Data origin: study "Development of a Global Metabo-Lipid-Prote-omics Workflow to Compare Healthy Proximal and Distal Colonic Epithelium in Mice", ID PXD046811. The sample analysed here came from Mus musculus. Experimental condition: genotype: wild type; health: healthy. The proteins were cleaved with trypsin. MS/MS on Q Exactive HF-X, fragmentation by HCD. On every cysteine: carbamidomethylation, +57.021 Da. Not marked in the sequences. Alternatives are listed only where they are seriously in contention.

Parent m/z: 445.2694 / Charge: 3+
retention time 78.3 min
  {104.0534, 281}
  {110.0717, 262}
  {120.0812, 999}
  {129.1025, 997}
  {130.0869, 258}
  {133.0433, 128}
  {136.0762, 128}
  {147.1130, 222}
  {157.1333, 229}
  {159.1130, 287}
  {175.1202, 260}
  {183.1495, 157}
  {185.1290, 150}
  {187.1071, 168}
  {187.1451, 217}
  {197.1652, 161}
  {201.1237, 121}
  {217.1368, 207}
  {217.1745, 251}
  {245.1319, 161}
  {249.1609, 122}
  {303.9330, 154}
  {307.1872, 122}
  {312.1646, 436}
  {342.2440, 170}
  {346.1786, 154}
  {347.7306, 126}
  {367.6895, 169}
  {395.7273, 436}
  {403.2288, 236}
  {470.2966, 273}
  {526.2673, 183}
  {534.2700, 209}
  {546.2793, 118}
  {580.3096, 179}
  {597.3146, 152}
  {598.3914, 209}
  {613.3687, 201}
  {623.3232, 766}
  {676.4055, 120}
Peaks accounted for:
y1: 147.1130
y4: 526.2673
y5: 623.3232
y5++: 312.1646
b4: 470.2966
b5: 598.3914
y1-H2O: 129.1025
y1-NH3: 130.0869
b6-NH3++: 347.7306
PTF internal: 346.1786
Imm-M: 104.0534
Imm-F: 120.0812
Leading candidate: KLLDKLPTFMK (prob. 0.99)
Theoretical neutral mass: 1332.7839 Da
Explained intensity: 48%
Backbone bonds with an ion: 5 of 10
Measured neutral mass: 1332.786 Da